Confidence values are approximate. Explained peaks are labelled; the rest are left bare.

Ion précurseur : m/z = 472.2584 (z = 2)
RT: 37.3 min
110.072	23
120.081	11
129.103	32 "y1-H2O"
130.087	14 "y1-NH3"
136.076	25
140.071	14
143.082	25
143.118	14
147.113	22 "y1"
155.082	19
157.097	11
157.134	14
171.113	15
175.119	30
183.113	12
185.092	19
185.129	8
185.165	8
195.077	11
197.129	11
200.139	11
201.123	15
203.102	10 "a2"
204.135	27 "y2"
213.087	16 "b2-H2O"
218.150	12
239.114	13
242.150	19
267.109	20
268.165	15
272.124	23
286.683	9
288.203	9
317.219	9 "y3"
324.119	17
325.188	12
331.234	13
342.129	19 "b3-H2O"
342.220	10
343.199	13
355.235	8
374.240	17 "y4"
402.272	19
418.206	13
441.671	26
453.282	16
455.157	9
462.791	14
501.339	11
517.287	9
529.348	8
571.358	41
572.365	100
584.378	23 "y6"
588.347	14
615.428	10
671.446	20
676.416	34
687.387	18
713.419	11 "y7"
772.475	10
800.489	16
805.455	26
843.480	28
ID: ETELPGIGK, probability 0.99
Modified residues: none
Error: +0.0 ppm
Explained intensity: 18%
Cleavages seen: 6 of 8
Precursor neutral mass: 942.502 Da
Apparently also in the isolation window: AAEVAVALAK, charge 2, m/z 471.78; its peaks: b2 143.082, y2 218.150, b3 272.124, y3 331.234, y4 402.272, y5 501.339, y7 671.446, y8 800.489

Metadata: Sample origin: Moorella thermoacetica ATCC 39073. Sample details: strain: ATCC 39073. Protein cleavage by trypsin. Instrument: Orbitrap Fusion Lumos (fragmentation by HCD).